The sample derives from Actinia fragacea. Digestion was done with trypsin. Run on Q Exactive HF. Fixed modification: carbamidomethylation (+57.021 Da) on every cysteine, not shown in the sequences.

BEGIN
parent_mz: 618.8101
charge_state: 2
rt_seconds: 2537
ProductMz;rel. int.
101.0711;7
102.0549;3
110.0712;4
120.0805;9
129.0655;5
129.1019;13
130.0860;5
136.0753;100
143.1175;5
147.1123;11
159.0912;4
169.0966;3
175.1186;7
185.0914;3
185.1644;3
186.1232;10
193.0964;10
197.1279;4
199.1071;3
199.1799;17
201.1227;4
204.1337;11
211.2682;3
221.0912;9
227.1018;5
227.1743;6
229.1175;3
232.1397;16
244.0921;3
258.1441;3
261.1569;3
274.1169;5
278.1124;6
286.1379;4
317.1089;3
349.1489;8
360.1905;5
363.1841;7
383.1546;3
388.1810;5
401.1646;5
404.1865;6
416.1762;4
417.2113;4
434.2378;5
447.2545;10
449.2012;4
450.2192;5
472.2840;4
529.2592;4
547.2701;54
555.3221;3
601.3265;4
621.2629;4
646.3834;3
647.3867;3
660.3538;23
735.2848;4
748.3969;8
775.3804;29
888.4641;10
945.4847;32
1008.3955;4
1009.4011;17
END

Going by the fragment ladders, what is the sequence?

The precursor at m/z 618.8101, charge 2+, has a neutral mass of 1235.606 Da.

The y series goes from the C-terminus, and its starting value is water plus a proton (19.018):
y1 147.1123: +128.0945 = K
y3 363.1841: +216.0718 = a gap that could be D + T, or E + S
y4 450.2192: +87.0351 = S
y5 547.2701: +97.0509 = P
y6 660.3538: +113.0837 = L/I
y7 775.3804: +115.0266 = D
y8 888.4641: +113.0837 = L/I
y9 945.4847: +57.0206 = G
From the end of the y ladder to the whole peptide (MH+): 291.13 = a gap that could be Q + Y

b series read N-terminus first; origin at a proton (1.007):
b? 129.0655: +128.0582 = a gap that could be Q, or A + G
b? 349.1489: +220.0834 = a gap that could be G + Y

Across the two ladders, b 129.0655 to the complement of y 945.4847: 163.07 = Y

Together the steps give [gap 128.0582]YGLDLPS[gap 216.0718]K, with each open stretch written as its mass. Each L may be isoleucine.

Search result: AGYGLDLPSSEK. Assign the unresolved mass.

128.0582 Da is AG, whose residues add up to 128.059.
216.0718 Da is SE, whose residues add up to 216.075.
Peptide mass: 1235.603 Da (calculated).

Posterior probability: 99%
Annotated peaks: a2 (101.0711); imm E (102.0549); b2 (129.0655); y1-18 (129.1019); y1-17 (130.0860); imm Y (136.0753); y1 (147.1123); int(PS) (185.0914); int(GY-28) (193.0964); int(LD-28) (201.1227); int(GY) (221.0912); int(LD) (229.1175); y2-18 (258.1441); b3-18 (274.1169); int(GYG) (278.1124); int(GLD) (286.1379); b4 (349.1489); y3 (363.1841); int(PSSE) (401.1646); int(YGLD) (449.2012); y4 (450.2192); y5-18 (529.2592); y5 (547.2701); y6 (660.3538); y7 (775.3804); y8 (888.4641); y9 (945.4847)